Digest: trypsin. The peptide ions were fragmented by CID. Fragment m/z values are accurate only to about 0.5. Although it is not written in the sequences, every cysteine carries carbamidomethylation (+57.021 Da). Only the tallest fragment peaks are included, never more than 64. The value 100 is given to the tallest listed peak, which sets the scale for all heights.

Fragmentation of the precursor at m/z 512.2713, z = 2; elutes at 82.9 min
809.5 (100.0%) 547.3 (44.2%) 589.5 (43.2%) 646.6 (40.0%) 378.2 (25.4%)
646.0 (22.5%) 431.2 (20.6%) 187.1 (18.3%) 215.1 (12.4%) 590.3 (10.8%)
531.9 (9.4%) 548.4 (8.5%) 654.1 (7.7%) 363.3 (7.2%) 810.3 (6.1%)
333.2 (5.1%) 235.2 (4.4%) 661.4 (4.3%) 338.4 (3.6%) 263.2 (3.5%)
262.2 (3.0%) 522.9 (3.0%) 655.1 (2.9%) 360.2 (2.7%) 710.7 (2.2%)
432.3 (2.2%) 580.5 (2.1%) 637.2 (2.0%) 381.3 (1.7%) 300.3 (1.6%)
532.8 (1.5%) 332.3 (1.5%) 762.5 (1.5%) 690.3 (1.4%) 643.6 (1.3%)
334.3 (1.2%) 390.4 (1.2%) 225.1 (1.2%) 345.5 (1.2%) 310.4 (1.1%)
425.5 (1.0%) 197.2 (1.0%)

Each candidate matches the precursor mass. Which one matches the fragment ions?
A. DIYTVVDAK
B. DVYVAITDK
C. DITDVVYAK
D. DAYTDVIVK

B, DVYVAITDK. b and y ions matched in the spectrum: 2 for A, 9 for B, 2 for C and 1 for D.

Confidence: 99%
Annotation: [(262.2, "y2"), (363.3, "y3"), (547.3, "y5"), (646.6, "y6"), (809.5, "y7"), (215.1, "b2"), (378.2, "b3"), (548.4, "b5"), (661.4, "b6"), (762.5, "b7"), (360.2, "b3-H2O"), (187.1, "a2")]